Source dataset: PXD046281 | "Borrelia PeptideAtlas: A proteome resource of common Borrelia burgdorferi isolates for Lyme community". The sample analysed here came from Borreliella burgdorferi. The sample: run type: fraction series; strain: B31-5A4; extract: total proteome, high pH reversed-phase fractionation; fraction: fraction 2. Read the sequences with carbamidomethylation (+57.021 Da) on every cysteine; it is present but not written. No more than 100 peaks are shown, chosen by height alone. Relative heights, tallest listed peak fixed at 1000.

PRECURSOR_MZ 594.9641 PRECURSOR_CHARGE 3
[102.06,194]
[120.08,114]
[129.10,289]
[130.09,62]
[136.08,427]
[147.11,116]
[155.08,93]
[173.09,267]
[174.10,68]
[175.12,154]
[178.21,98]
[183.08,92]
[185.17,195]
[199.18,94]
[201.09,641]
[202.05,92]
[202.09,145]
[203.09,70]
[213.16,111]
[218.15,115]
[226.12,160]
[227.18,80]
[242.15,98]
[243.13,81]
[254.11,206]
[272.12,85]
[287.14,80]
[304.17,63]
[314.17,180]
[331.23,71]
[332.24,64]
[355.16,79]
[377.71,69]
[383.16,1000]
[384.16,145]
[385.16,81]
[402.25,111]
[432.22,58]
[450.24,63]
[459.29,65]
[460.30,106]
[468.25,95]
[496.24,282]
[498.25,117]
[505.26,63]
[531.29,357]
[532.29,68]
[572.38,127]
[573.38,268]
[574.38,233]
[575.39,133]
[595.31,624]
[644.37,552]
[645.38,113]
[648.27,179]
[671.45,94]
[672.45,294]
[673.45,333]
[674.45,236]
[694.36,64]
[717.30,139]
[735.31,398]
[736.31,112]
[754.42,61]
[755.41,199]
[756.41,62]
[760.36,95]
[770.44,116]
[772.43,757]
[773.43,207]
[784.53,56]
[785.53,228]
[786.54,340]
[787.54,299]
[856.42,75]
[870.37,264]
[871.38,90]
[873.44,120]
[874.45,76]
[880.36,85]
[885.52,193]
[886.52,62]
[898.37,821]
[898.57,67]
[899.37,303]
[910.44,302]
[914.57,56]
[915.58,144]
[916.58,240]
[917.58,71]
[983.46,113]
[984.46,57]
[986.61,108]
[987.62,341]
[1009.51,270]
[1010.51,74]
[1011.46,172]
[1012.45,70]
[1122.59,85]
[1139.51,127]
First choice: N(deam)RDFNSYIQLENLR
Conf.: leaning, 65%
Alternative assignments: NRDFN(deam)SYIQLENLR - doubtful, 35%
The peaks do not settle the modification site.
Interpreted peaks (best match):
| m/z | ion |
|---|---|
| 898.37 | b7+ |
| 772.43 | y6+ |
| 644.37 | y5+ |
| 136.08 | imm(Y) |
| 735.31 | b6+ |
| 531.29 | y4+ |
| 899.37 | b7+ M+1 |
| 870.37 | a7+ |
| 773.43 | y6+ M+1 |
| 755.41 | y6-NH3+ |
| 102.06 | imm(E) |
| 885.52 | y7+ |
| 648.27 | b5+ |
| 1011.46 | b8+ |
| 175.12 | y1+ |
| 717.30 | b6-H2O+ |
| 1139.51 | b9+ |
| 120.08 | imm(F) |
| 983.46 | a8+ |
| 645.38 | y5+ M+1 |
| 736.31 | b6+ M+1 |
| 402.25 | y3+ |
| 871.38 | a7+ M+1 |
| 880.36 | b7-H2O+ |
| 1012.45 | b8+ M+1 |
| 377.71 | y6-H2O++ |
| 532.29 | y4+ M+1 |
| 756.41 | y6-NH3+ M+1 |
| 886.52 | y7+ M+1 |
| 754.42 | y6-H2O+ |
| 984.46 | a8+ M+1 |